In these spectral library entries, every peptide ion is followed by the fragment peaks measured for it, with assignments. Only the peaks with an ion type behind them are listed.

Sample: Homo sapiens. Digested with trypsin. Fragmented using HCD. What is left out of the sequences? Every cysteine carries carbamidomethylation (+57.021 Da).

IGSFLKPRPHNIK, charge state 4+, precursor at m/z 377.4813
117.068 12 int GS-CO
120.083 99 immonium F
129.104 100 y1-H2O
130.088 25 y1-NH3
145.063 11 int GS
147.115 30 y1
242.190 14 y2-H2O
254.165 9 int PR
260.200 7 y2
274.123 38 int GSF-H2O
292.134 15 int GSF
374.244 8 y3
405.222 5 b4
431.263 26 y7²⁺
465.281 14 y12³⁺
488.279 6 int PRPH
495.309 28 y8²⁺
551.854 28 y9²⁺
602.324 20 int PRPHN
608.361 14 y5
624.363 7 b11²⁺
625.390 20 y10²⁺
715.407 14 int PRPHNI
861.518 53 y7
Chance of being right: 0.99

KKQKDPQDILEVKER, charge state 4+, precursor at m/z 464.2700
129.103 96 b2²⁺
175.120 26 y1
226.120 17 int PQ
266.167 100 y4²⁺
304.164 35 y2
314.694 22 b5²⁺
341.148 18 int DPQ
409.565 90 y10³⁺
432.261 61 y3
460.013 77 precursor-NH3⁴⁺
460.263 58 precursor-NH3⁴⁺ isotope
484.763 27 b8²⁺
501.289 25 y8²⁺
531.330 48 y4
541.308 37 b9²⁺
575.993 37 y14³⁺
597.849 20 b10²⁺
610.372 16 b5-H2O
611.362 17 b5-NH3
613.844 51 y10²⁺
628.377 27 b5
660.372 61 y5
662.370 46 b11²⁺
773.454 30 y6
Chance of being right: 0.99

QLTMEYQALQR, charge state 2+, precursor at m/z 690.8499
136.076 13 immonium Y
175.119 21 y1
214.155 45 a2
224.139 16 b2-H2O
225.124 10 b2-NH3
233.096 9 int TM
242.150 17 b2
303.178 9 y2
325.187 13 b3-H2O
326.171 29 b3-NH3
416.262 11 y3
487.298 19 y4
615.357 29 y5
681.846 19 precursor-H2O²⁺
778.421 68 y6
907.463 54 y7
1038.506 43 y8
1139.552 100 y9
1252.637 11 y10
Chance of being right: 0.99